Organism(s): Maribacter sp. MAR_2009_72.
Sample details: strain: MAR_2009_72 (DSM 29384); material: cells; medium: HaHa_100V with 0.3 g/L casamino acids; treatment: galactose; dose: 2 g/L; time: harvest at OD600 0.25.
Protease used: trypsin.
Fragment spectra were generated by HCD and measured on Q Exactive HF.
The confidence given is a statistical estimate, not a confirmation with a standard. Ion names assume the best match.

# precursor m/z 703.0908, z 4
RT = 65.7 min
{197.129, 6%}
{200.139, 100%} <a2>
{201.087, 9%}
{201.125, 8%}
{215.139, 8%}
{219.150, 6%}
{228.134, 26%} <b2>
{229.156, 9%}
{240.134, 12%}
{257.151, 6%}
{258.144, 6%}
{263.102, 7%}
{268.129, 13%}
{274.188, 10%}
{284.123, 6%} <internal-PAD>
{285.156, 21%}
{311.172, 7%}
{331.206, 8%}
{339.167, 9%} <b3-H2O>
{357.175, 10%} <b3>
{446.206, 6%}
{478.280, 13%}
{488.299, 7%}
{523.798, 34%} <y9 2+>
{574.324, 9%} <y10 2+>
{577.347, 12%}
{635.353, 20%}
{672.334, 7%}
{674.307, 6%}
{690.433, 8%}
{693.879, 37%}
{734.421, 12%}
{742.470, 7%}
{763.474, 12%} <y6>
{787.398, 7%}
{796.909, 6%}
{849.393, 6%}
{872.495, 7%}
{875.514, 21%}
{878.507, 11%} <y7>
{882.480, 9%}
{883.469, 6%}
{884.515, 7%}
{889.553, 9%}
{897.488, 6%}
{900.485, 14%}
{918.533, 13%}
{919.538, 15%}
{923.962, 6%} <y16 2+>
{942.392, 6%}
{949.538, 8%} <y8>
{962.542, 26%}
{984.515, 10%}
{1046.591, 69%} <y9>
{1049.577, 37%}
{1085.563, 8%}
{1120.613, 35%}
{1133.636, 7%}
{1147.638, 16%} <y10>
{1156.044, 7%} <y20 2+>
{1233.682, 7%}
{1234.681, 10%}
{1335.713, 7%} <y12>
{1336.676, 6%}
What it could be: {"NIEAAGYEDGKYYGMTPADFKDLLK": "high, 90%"}
Molecular formula: C127H189N29O41S | Theoretical neutral mass: 2808.3316 Da | Error: +0.9 ppm | Matched intensity: 38% | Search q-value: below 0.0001 | Neutral mass: 2808.334 Da
Probably mixed in: QGVASSGQIVFGVR, 2+, precursor 702.88. Ions: 274.19 y2 | 285.16 b3 | 478.28 y4 | 577.35 y5 | 690.43 y6 | 875.51 y8 | 962.54 y9 | 1049.58 y10 | 1120.61 y11